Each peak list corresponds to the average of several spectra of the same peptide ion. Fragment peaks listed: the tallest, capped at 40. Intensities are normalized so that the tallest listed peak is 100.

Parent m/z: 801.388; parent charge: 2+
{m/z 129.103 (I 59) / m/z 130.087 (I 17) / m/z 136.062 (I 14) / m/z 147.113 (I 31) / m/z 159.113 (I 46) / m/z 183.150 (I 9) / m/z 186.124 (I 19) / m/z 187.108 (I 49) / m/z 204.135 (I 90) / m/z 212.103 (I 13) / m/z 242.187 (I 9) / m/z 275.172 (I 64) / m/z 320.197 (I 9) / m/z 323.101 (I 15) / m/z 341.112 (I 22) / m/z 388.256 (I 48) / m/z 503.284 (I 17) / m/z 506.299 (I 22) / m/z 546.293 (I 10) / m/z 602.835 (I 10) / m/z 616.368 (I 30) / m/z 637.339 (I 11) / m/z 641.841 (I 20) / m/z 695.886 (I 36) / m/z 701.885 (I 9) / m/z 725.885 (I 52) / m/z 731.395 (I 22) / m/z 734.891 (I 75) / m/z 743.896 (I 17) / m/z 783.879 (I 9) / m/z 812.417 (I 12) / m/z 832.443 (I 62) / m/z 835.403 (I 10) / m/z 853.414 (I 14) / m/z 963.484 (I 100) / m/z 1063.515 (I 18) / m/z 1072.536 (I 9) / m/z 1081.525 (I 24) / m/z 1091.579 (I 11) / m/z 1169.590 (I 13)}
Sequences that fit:
- MS[Phospho]VIKMTDLDLAGK (prob. 99%)
Calculated mass: 1600.7606 Da
Share of listed intensity explained: 58%
Backbone bonds with an ion: 11 of 13
Organism: Escherichia coli
Fragment matches:
y1	147.113
y2	204.135
y3	275.172
y4	388.256
y5	503.284
y6	616.368
y7	731.395
y8	832.443
y9	963.484
y10	1091.579
y10(2+)	546.293
y11(2+)	602.835
y1-H2O	129.103
y1-NH3	130.087
y2-H2O	186.124
y2-NH3	187.108
internal IK	242.187

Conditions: Origin (species): Escherichia coli. MS/MS fragmentation: HCD.